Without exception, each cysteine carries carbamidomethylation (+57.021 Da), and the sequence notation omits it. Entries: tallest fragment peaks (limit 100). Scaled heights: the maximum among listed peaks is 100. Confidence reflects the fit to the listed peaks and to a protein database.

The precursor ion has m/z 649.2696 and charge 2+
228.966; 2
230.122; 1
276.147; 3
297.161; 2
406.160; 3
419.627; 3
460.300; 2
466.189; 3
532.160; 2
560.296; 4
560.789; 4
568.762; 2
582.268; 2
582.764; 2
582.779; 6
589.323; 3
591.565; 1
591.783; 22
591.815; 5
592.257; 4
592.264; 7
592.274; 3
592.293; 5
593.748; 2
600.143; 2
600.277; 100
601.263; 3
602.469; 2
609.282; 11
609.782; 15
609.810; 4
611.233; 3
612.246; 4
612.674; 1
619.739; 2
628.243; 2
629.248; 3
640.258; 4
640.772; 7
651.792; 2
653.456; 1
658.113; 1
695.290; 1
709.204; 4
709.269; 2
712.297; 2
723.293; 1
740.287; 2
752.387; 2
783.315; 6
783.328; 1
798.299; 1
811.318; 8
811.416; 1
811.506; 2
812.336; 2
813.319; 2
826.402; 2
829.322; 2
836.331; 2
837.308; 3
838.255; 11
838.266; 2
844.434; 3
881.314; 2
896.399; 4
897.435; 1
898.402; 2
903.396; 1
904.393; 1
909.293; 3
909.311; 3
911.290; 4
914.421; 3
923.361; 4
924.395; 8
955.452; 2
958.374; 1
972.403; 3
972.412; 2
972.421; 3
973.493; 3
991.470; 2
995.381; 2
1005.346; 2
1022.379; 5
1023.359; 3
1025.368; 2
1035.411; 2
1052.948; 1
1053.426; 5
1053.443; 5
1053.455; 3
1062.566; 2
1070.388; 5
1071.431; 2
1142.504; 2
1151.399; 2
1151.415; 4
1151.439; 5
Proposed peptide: RAS[Phospho]AY[Phospho]EALEK - 99%
Modifications: phosphorylation on S3 and phosphorylation on Y5
Mass error: +7.2 ppm
Matched intensity: 42%
Cleavages seen: 8 of 9
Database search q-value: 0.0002
Protein: Mitochondrial import receptor subunit TOM34 (TOMM34, Q15785)
Protein positions: 91-100
Taxon: Homo sapiens
Assignments:
600.277 precursor-H3PO4++
838.255 b6
924.395 b8-H3PO4
811.318 b7-H3PO4
1022.379 b8
1053.443 b9-H3PO4
1070.388 y8
1151.415 b9
709.204 b5
640.258 precursor-H2O++
406.160 b7-H3PO4++
909.293 b7
466.189 b4
589.323 y5
611.233 b5-H3PO4
419.627 b6++
972.412 y8-H3PO4
1005.346 b8-NH3
740.287 b6-H3PO4
904.393 y7 13C
903.396 y7

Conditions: This sample is of Homo sapiens origin. Sample conditions: strain: HEK293T; material: cell lysate; extract: TiO2 phosphopeptide enrichment. Digestion was done with trypsin.